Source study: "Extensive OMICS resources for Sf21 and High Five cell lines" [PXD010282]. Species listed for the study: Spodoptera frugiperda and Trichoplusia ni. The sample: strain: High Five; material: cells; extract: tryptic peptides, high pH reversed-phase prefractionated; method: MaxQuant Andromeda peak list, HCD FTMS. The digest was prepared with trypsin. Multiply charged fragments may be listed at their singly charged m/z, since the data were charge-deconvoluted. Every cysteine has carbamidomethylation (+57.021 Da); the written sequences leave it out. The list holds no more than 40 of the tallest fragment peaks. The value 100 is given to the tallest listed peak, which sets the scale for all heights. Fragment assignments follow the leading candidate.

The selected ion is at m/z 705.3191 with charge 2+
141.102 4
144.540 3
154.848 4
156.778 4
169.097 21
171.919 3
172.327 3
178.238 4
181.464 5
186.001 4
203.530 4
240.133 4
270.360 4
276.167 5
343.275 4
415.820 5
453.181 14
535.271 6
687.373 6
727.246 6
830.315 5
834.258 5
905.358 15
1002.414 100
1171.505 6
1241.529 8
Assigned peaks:
* 276.167 = y2 +TR
* 905.358 = y7
* 453.181 = y7 2+
* 1002.414 = y8 +P
* 1241.529 = y11 +APA
* 169.097 = b2 +AP
* 240.133 = b3 +A
* 141.102 = a2
Sequence: APAPAPPPCCDTR
ID confidence: 90%
Other candidates: none in contention
Modifications: only the fixed ones; Precursor error: +0.6 ppm; Bond coverage: 5 of 12; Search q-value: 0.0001; Protein's organism: Trichoplusia ni; Order taken from the database: A1-P2, P4-A5, P7-D11, T12-R13